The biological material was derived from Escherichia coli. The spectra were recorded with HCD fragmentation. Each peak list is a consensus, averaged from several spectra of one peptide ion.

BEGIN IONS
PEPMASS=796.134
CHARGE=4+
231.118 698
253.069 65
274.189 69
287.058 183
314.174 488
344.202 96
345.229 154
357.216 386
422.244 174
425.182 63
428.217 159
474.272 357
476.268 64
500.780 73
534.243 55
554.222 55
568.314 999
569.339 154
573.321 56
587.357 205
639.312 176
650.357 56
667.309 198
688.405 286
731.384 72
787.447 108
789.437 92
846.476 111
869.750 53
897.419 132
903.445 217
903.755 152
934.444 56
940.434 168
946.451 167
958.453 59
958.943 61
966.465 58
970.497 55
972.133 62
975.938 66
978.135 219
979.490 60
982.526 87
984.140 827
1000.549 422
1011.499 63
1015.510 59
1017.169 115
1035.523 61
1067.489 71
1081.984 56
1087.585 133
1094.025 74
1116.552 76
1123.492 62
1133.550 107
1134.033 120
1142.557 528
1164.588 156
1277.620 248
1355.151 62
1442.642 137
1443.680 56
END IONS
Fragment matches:
- y2, 274.189
- y3, 345.229
- y4, 474.272
- y5, 587.357
- y6, 688.405
- y8, 846.476
- y10, 1000.549
- y10++, 500.780
- y11, 1087.585
- y24++, 1355.151
- b2, 231.118
- b3, 344.202
- b8, 897.419
- b24+++, 903.445
- b25+++, 946.451
- y5-H2O, 569.339
- y10-H2O, 982.526
- int. IEA, 314.174
- int. TGEH, 425.182
Likeliest peptide: MVLETGEHPGALK[Biotin]DMVC[Carbamidomethyl]SPGGTTIEAVR
Confidence in the match: probable
Elemental formula: C134H221N37O44S4; Monoisotopic mass: 3180.5076 Da; Matched intensity: 37%; Species: Escherichia coli